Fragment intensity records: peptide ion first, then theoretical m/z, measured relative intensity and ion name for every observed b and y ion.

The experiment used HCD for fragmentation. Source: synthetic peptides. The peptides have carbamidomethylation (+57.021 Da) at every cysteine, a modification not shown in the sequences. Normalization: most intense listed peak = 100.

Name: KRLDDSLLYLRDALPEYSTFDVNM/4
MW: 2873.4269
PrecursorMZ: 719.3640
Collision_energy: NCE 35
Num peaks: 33
150.058 35 y(1)
264.101 32 y(2)
285.203 1 b(2)
363.170 2 y(3)
414.732 4 b(7)++
471.274 3 b(8)++
478.197 1 y(4)
496.944 2 b(12)+++
513.314 5 b(4)
520.623 4 b(13)+++
552.806 1 b(9)++
558.318 2 b(14)+++
590.668 1 b(15)+++
609.348 1 b(10)++
625.265 1 y(5)
628.341 11 b(5)
633.683 2 b(16)+++
687.399 4 b(11)++
688.037 1 b(17)+++
715.373 2 b(6)
744.912 13 b(12)++
780.431 24 b(13)++
828.457 6 b(7)
836.973 100 b(14)++
885.499 4 b(15)++
941.541 2 b(8)
950.020 52 b(16)++
1031.552 13 b(17)++
1075.068 4 b(18)++
1104.605 2 b(9)
1125.592 3 b(19)++
1199.126 1 b(20)++
1256.640 7 b(21)++

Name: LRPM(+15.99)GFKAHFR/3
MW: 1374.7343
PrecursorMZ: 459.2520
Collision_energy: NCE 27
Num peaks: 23
175.119 2 y(1)
230.127 2 y(3)++
265.645 3 y(4)++
270.192 1 b(2)
286.155 1 b(5)++
322.187 2 y(2)
329.693 2 y(5)++
403.227 1 y(6)++
431.738 1 y(7)++
459.246 100 y(3)
459.255 100 b(8)++
514.281 1 b(4)
527.784 1 b(9)++
530.283 11 y(4)
553.782 3 y(9)++
571.302 2 b(5)
601.319 1 b(10)++
631.832 1 y(10)++
658.378 3 y(5)
718.370 3 b(6)
846.465 1 b(7)
862.468 1 y(7)
917.503 1 b(8)

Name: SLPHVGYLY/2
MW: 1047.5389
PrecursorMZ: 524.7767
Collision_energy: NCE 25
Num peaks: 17
182.081 93 y(1)
201.123 32 b(2)
295.165 24 y(2)
296.166 3 b(6)++
377.698 3 b(7)++
424.719 13 y(7)++
434.240 5 b(8)++
435.235 3 b(4)
458.229 1 y(3)
481.261 1 y(8)++
534.303 8 b(5)
591.325 5 b(6)
614.318 2 y(5)
751.377 2 y(6)
754.388 55 b(7)
848.430 100 y(7)
867.472 73 b(8)

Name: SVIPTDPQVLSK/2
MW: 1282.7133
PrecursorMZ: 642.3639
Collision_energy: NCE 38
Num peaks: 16
147.113 8 y(1)
187.108 78 b(2)
234.145 18 y(2)
300.192 5 b(3)
336.208 3 y(6)++
347.229 17 y(3)
446.297 18 y(4)
492.772 19 y(9)++
549.314 1 y(10)++
574.356 4 y(5)
671.409 100 y(6)
786.436 18 y(7)
838.430 3 b(8)
887.483 22 y(8)
984.536 31 y(9)
1097.620 2 y(10)

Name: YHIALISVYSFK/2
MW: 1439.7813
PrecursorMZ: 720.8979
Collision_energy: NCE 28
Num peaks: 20
147.113 5 y(1)
294.181 7 y(2)
301.130 100 b(2)
381.213 9 y(3)
414.214 48 b(3)
485.251 15 b(4)
544.277 11 y(4)
598.335 14 b(5)
639.366 26 y(11)++
643.345 4 y(5)
711.419 10 b(6)
730.377 17 y(6)
798.451 2 b(7)
843.461 18 y(7)
897.519 3 b(8)
956.545 19 y(8)
1027.582 55 y(9)
1060.583 3 b(9)
1140.666 60 y(10)
1147.615 2 b(10)

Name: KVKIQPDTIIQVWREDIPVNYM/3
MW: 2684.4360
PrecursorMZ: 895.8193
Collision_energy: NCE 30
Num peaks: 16
150.058 5 y(1)
228.171 4 b(2)
313.122 27 y(2)
356.266 4 b(3)
427.165 10 y(3)
469.350 5 b(4)
512.313 3 b(9)++
597.408 11 b(5)
623.286 35 y(5)
632.885 4 b(11)++
682.419 3 b(12)++
975.544 46 b(16)++
1032.086 100 b(17)++
1080.612 3 b(18)++
1130.147 23 b(19)++
1187.168 29 b(20)++

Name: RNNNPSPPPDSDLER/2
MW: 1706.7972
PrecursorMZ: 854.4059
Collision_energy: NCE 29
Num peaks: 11
175.119 51 y(1)
417.246 73 y(3)
499.237 14 b(4)
619.305 85 y(5)
683.322 49 b(6)
1025.490 18 y(9)
1089.507 100 b(10)
1209.575 31 y(11)
1291.566 57 b(12)
1533.693 23 b(14)
1551.703 17 y(14)

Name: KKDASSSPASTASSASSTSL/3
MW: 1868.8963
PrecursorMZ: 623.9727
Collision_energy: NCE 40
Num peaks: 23
129.102 61 b(2)++
132.102 94 y(1)
219.134 100 y(2)
257.197 7 b(2)
320.182 3 y(3)
352.682 3 b(7)++
401.209 8 b(8)++
436.727 7 b(9)++
443.261 5 b(4)
480.243 7 b(10)++
530.293 10 b(5)
530.767 10 b(11)++
566.286 10 b(12)++
609.802 8 b(13)++
617.325 8 b(6)
653.318 9 b(14)++
688.836 8 b(15)++
704.357 32 b(7)
732.352 4 b(16)++
872.447 17 b(9)
959.479 8 b(10)
1060.527 5 b(11)
1131.564 6 b(12)